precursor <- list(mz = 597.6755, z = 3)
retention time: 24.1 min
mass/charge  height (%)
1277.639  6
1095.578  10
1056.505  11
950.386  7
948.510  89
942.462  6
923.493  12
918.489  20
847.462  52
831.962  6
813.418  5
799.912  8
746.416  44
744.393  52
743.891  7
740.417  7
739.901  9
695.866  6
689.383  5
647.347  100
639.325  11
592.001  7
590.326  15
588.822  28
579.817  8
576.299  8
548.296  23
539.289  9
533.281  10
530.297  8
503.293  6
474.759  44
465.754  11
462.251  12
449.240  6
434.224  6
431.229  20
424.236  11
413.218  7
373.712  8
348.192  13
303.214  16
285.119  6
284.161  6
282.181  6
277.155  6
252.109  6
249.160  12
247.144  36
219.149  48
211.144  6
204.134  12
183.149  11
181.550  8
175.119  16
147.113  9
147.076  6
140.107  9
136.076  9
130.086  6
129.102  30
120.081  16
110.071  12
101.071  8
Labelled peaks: y1-H2O 129.10, y12(2+) 590.33, imm(H) 110.07, y9 923.49, y2 204.13, y9(2+) 462.25, y1 147.11, y15(2+) 739.90, y6 576.30, precursor-NH3(3+) 592.00, y1-NH3 130.09, y16(2+) 831.96, y7 689.38
Proposed sequence: KK[+56.0262]EVAGAKPHITAAEGK [0.20]; or K[+56.0262]KEVAGAKPHITAAEGK [0.15]
Precursor neutral mass: 1790.005 Da

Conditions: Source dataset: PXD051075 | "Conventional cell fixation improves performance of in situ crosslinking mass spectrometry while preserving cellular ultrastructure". Organisms in this study: Escherichia coli and Homo sapiens. Sample details: strain: A549; material: cells; treatment: no fixation; dose: 1 mM labeling reagent; time: 30 min labeling; medium: Ham's F-12K with 10% FBS. Peptides were produced with trypsin as the protease. Setup: Orbitrap Eclipse, HCD.